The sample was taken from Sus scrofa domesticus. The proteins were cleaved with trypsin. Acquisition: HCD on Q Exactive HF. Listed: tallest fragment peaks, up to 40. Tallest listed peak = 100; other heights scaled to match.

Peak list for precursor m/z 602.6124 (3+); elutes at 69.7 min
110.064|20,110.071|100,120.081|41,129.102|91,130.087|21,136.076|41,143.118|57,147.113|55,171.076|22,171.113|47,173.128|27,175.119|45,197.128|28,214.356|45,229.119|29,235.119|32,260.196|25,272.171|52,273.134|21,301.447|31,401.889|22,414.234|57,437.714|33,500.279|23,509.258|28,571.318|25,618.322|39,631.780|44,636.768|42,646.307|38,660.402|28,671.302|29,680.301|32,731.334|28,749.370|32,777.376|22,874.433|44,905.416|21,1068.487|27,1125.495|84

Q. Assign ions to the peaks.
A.
m/z 175.119: y1
m/z 272.171: y2
m/z 500.279: y4
m/z 571.318: y5
m/z 905.416: y8
m/z 1068.487: y9
m/z 1125.495: y10
m/z 631.780: y11^2
m/z 680.301: y12^2
m/z 171.113: b2
m/z 671.302: y12-18^2
m/z 143.118: a2
m/z 197.128: internal-VP
m/z 229.119: internal-EV
m/z 235.119: internal-PH
m/z 110.071: immonium H
m/z 120.081: immonium F
m/z 136.076: immonium Y

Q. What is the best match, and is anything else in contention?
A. VAEFPHGYSSC[Carbamidomethyl]AEVPR (confidence 0.99)